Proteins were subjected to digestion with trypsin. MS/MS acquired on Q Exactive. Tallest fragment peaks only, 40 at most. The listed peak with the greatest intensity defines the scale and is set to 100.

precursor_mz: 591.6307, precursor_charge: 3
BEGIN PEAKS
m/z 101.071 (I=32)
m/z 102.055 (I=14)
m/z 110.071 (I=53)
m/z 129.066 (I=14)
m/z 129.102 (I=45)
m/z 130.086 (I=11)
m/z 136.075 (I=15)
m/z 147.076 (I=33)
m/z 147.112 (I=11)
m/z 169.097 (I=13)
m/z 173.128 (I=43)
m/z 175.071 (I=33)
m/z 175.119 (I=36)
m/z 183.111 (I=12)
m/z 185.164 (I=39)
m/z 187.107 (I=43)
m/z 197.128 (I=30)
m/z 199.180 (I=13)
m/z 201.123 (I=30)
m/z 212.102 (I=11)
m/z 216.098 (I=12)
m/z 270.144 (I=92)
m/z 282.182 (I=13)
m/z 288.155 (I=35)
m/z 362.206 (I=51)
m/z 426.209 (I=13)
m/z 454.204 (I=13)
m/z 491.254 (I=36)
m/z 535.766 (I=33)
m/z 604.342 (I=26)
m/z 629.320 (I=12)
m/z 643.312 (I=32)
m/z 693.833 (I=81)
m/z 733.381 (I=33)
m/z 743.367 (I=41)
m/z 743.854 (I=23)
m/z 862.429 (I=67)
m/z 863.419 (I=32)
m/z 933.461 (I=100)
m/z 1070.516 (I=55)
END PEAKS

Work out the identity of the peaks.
{"175.12": "y1+", "491.25": "y5+", "604.34": "y6+", "733.38": "y7+", "862.43": "y8+", "933.46": "y9+", "1070.52": "y10+", "535.77": "y10++", "643.31": "y12++", "693.83": "y13++", "743.37": "y14++", "175.07": "b2+", "288.16": "b3+", "270.14": "b3-H2O+", "147.08": "a2+", "129.07": "int. GA", "173.13": "int. SL-CO", "183.11": "int. SL-H2O", "201.12": "int. SL", "216.10": "int. SQ", "454.20": "int. TSQH", "101.07": "Imm-Q", "102.06": "Imm-E", "110.07": "Imm-H"}

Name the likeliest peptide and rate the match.
SSLVTSQHAEELSTGAR, probability 99%

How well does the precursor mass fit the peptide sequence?
Theory gives m/z 591.6306; the error is then +0.1 ppm.